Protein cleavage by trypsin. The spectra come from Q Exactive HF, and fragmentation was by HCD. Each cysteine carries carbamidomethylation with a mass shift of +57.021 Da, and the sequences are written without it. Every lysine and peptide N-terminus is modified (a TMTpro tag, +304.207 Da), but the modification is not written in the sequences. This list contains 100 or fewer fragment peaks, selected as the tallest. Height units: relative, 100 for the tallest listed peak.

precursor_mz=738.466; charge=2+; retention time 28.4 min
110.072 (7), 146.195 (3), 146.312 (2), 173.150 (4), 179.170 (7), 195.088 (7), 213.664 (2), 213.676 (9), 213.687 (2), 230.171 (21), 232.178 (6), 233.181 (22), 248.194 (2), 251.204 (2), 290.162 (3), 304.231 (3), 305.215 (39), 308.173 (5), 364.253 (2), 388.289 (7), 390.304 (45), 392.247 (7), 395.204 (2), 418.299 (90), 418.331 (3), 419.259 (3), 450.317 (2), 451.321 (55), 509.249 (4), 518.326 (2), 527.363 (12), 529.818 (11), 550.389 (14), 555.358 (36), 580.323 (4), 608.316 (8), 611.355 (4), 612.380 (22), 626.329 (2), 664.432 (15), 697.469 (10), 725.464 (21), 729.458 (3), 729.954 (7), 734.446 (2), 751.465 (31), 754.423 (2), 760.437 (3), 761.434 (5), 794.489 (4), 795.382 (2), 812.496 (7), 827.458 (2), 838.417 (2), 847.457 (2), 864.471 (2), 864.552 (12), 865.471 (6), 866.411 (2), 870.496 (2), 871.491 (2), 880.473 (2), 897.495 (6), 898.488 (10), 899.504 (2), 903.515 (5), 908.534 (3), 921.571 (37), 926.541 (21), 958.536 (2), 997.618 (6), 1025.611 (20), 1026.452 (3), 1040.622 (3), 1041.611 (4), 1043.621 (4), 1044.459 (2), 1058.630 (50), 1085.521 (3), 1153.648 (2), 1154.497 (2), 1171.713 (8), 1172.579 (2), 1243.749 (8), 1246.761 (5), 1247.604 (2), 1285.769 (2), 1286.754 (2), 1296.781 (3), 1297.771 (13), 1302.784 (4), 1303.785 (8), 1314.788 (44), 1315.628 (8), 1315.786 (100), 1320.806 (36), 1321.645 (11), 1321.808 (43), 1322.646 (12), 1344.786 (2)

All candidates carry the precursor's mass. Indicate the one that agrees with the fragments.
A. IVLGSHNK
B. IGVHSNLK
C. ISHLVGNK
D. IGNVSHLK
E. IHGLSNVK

Selected: E, IHGLSNVK. Matching b and y ions: 5 for A, 5 for B, 5 for C, 5 for D and 15 for E.

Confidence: secure, 99%
Fragment assignments:
H immonium: 110.072
HG internal: 195.088
tag ion: 305.215
HGL internal: 308.173
a1: 390.304
HGLS internal: 395.204
b1: 418.299
y1: 451.321
a2: 527.363
y7^2: 529.818
y2: 550.389
b2: 555.358
b3: 612.380
y3: 664.432
a4: 697.469
b4: 725.464
precursor-H2O^2: 729.458
precursor-NH3^2: 729.954
y4: 751.465
b5-H2O: 794.489
b5: 812.496
y5: 864.552
b6-H2O: 908.534
y6: 921.571
b6: 926.541
a7: 997.618
b7: 1025.611
y7-H2O: 1040.622
y7-NH3: 1041.611
y7: 1058.630